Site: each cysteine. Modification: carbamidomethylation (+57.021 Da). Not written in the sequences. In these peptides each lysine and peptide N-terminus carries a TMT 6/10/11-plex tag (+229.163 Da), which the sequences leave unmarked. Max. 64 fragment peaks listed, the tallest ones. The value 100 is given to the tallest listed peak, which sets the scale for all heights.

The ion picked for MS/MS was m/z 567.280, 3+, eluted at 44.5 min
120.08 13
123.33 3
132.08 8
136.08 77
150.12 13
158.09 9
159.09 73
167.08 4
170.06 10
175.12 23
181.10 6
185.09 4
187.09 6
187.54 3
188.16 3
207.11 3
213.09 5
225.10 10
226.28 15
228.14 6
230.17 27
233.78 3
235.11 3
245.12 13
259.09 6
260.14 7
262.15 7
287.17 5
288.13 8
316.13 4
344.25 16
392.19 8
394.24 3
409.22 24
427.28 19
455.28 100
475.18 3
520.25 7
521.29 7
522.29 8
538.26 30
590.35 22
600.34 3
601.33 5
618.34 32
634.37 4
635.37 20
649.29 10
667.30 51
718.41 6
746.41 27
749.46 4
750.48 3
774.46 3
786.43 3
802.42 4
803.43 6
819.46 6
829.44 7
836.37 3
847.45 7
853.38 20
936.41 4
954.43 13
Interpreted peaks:
175.12 → y1+
262.15 → y2+
409.22 → y3+
538.26 → y4+
667.30 → y5+
853.38 → y6+
954.43 → y7+
455.28 → b2+
618.34 → b3+
746.41 → b4+
847.45 → b5+
158.09 → y1-NH3+
245.12 → y2-NH3+
392.19 → y3-NH3+
520.25 → y4-H2O+
649.29 → y5-H2O+
936.41 → y7-H2O+
829.44 → b5-H2O+
427.28 → a2+
590.35 → a3+
718.41 → a4+
819.46 → a5+
207.11 → int. FS-CO
235.11 → int. FS
259.09 → int. EE
260.14 → int. TW-CO
288.13 → int. TW
316.13 → int. WE
120.08 → imm F
136.08 → imm Y
159.09 → imm W
230.17 → cleaved tag
Assignment: PQYQTWEEFSR
Probability: 0.99
Chemical formula: C75[13C]4H111N18[15N]O23; Explained intensity: 77%; Protein: Signal recognition particle 9 kDa protein (SRP9, P49458); Organism: Homo sapiens

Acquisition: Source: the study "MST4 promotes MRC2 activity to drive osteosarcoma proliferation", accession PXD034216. The sample material stems from Homo sapiens. Experimental condition: strain: SaOS-2; material: osteosarcoma cells; tmt mix: MST4 overexpression and empty vector control, three replicates each. The protein sample was treated with trypsin for digestion. For these measurements the instrument was Orbitrap Fusion and fragmentation was done by HCD.